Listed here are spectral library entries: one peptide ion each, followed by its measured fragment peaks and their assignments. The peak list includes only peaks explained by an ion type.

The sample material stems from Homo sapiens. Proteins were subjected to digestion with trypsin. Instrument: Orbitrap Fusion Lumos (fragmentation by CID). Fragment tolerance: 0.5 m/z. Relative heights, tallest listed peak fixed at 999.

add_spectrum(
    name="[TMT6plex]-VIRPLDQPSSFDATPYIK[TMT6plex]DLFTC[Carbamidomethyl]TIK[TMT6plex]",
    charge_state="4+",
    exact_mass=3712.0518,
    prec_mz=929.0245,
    mz_values=[376.1, 426.3, 462.4, 526.4, 590.4, 662.0, 735.4, 750.4, 792.9, 828.5, 829.8, 851.3, 852.3, 868.2, 878.9, 906.1, 923.5, 955.0, 979.1, 998.4, 999.5, 1029.7, 1039.4, 1051.5, 1065.2, 1111.5, 1112.4, 1122.7, 1129.0, 1283.2, 1331.8, 1395.7, 1584.8],
    intensity_values=[155, 80, 989, 130, 96, 106, 84, 162, 999, 260, 129, 193, 104, 762, 531, 435, 108, 114, 922, 201, 104, 125, 80, 107, 687, 306, 155, 223, 109, 112, 170, 317, 77],
    assignment=["y1", "y5++", "b6++", "b7++", "y3", "b10++", "b11++", "y4", "b12++", "b13++", "b18+++", "y5", "y5 M+1", "b19+++", "b14++", "b20+++", "b6", "b21+++", "y12++", "y6", "y6 M+1", "y13++", "y23+++", "b7", "y14++", "y7", "y7 M+1", "y15++", "y25+++", "y18++", "y19++", "y20++", "b12"]
)
Confidence: high, 99%

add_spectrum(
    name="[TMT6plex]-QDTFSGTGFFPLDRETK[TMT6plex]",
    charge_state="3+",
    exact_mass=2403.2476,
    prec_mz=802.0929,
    mz_values=[358.1, 376.2, 381.7, 473.1, 474.1, 477.2, 544.1, 574.2, 606.3, 617.9, 703.2, 720.0, 721.0, 762.4, 763.3, 770.5, 796.3, 842.6, 916.1, 964.5, 966.6, 1023.6, 1024.5, 1070.4, 1071.5, 1087.6, 1170.4, 1317.4, 1318.4, 1642.6],
    intensity_values=[104, 59, 667, 410, 133, 116, 94, 86, 90, 60, 48, 117, 125, 133, 62, 71, 237, 90, 169, 116, 999, 305, 490, 115, 48, 144, 82, 119, 89, 204],
    assignment=["b1", "y1", "y4++", "b2", "b2 M+1", "y2", "y7++", "b3", "y3", "y8++", "b4-H2O", "y10++", "b4", "y4", "y4 M+1", "y11++", "prec-H2O+++", "y13++", "y14++", "b15++", "y15++", "b8", "y16++", "y7-NH3", "y7-NH3 M+1", "y7", "b9", "b10", "b10 M+1", "b13"]
)
Confidence: high, 99%

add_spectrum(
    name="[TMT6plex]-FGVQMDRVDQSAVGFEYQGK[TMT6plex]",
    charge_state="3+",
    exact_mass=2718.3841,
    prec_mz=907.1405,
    mz_values=[376.2, 377.1, 433.2, 532.3, 533.2, 544.1, 561.2, 639.3, 661.3, 703.2, 724.3, 725.3, 747.0, 773.4, 782.4, 792.3, 832.0, 853.3, 854.3, 860.1, 934.1, 998.6, 1057.4, 1058.3, 1080.1, 1094.0, 1144.1, 1156.4, 1172.1, 1227.6, 1277.4, 1425.5, 1426.4, 1442.5, 1443.6],
    intensity_values=[45, 36, 107, 50, 75, 40, 94, 999, 53, 39, 216, 94, 71, 45, 192, 47, 304, 110, 44, 93, 169, 290, 190, 113, 102, 61, 217, 58, 148, 36, 44, 95, 59, 151, 143],
    assignment=["y1", "b1", "y2", "b7++", "b3", "y3-NH3", "y3", "b9++", "b4", "b10++", "y4", "y4 M+1", "b11++", "b12-H2O++", "b12++", "b5", "b13++", "y5", "y5 M+1", "b14++", "b15++", "b16++", "y7", "y7 M+1", "b17++", "y17++", "b18++", "y8", "y19++", "y9", "b9", "y11-NH3", "y11-NH3 M+1", "y11", "y11 M+1"]
)
Confidence: high, 99%

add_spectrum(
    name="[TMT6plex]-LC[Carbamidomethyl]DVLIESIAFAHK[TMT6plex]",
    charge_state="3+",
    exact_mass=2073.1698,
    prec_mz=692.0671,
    mz_values=[257.2, 292.7, 366.2, 376.2, 377.2, 401.6, 415.6, 472.3, 495.2, 501.7, 513.3, 514.2, 536.8, 566.2, 571.3, 580.4, 584.3, 585.3, 618.3, 619.2, 622.9, 627.8, 636.8, 672.2, 685.9, 717.2, 718.2, 729.0, 731.3, 732.3, 746.0, 802.3, 803.3, 830.3, 831.3, 850.0, 866.5, 915.4, 943.4, 944.5, 1002.4, 1072.4, 1073.4, 1141.5, 1142.4, 1159.4, 1160.4, 1343.6, 1344.5, 1561.7, 1562.8],
    intensity_values=[114, 76, 152, 429, 41, 151, 109, 505, 58, 116, 999, 130, 233, 102, 432, 242, 554, 76, 142, 47, 45, 678, 128, 263, 158, 181, 45, 181, 507, 121, 51, 501, 113, 570, 149, 245, 63, 62, 273, 93, 65, 134, 67, 342, 99, 129, 56, 76, 58, 76, 35],
    assignment=["y2++", "y3++", "y4++", "y1", "y1 M+1", "y5++", "y9+++ or b5++", "b6++", "y2-H2O", "y7++", "y2", "y2 M+1", "b7++", "y8++ or y3-H2O", "b8-H2O++", "b8++", "y3", "y3 M+1", "b3", "b3 M+1", "y9++", "b9-H2O++", "b9++", "b10++", "prec-H2O+++", "b4", "b4 M+1", "y11++", "y4", "y4 M+1", "b11++", "y5", "y5 M+1", "b5", "b5 M+1", "b13++", "y13++", "y6", "b6", "b6 M+1", "y7", "b7", "b7 M+1", "b8-H2O", "b8-H2O M+1", "b8", "b8 M+1", "b10", "b10 M+1", "b12", "b12 M+1"]
)
Confidence: high, 99%

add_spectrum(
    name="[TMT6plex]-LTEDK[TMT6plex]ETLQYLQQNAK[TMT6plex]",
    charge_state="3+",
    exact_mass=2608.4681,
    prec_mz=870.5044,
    mz_values=[376.2, 447.2, 561.2, 638.3, 672.3, 688.3, 689.3, 694.7, 749.9, 759.0, 800.3, 817.3, 840.4, 864.4, 897.0, 930.4, 961.5, 1019.5, 1025.1, 1082.2, 1093.5, 1117.6, 1134.1, 1221.4],
    intensity_values=[119, 124, 345, 171, 129, 371, 340, 325, 96, 907, 161, 396, 999, 98, 599, 252, 962, 89, 393, 230, 234, 318, 367, 123],
    assignment=["y1", "y2", "y3", "b7++", "y4-NH3", "b4", "y4", "b8++", "b9-H2O++", "b9++", "y5-NH3", "y5", "b10++", "prec-H2O+++", "b11++", "y6", "y12++ or b12++", "y13++", "b13++", "b14++", "y7", "b15++", "y15++", "y8"]
)
Confidence: high, 99%